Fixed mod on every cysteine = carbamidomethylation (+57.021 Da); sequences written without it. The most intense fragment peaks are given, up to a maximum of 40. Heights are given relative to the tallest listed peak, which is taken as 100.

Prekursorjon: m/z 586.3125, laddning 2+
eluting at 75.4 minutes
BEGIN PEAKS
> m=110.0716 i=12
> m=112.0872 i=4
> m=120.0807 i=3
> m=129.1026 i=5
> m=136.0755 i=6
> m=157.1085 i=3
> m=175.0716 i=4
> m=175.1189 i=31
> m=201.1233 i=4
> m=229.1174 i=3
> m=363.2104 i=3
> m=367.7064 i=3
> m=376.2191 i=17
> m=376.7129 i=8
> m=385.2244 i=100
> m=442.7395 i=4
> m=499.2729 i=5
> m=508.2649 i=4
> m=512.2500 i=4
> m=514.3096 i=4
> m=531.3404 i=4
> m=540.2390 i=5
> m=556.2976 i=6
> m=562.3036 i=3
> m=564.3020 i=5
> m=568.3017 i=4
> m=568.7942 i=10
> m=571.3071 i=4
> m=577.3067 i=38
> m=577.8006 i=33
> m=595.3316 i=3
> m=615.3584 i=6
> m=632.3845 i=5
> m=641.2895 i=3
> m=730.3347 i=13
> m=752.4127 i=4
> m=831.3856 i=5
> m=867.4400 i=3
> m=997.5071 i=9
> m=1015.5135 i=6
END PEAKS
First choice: SSLDHTSIRR (almost certain)
PTMs: none
Mass error: -0.1 ppm
Share of listed intensity explained: 78%
Backbone bonds with an ion: 6 of 9
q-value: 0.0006
Interpreted peaks: y6 2+ (385.2244); precursor-H2O 2+ (577.3067); precursor-NH3 2+ (577.8006); y1 (175.1189); y6-H2O 2+ (376.2191); imm. H (110.0716); b9 (997.5071); y6-NH3 2+ (376.7129); y5-NH3 (615.3584); b5 (540.2390); y5 (632.3845); y7 2+ (442.7395); int(SL) (201.1233); y6-NH3 (752.4127); imm. R-NH3 (112.0872); a5 (512.2500); b2 (175.0716); y4-NH3 (514.3096); y4 (531.3404); y1-H2O (157.1085); y7-NH3 (867.4400); int(LD) (229.1174); b6 (641.2895)

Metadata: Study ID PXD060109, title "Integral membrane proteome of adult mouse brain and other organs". Organism(s): Mus musculus. Sample details: genotype: wild type; material: skeletal muscle; extract: integral membrane fraction (carbonate-extracted); time: adult. Proteolysis: trypsin.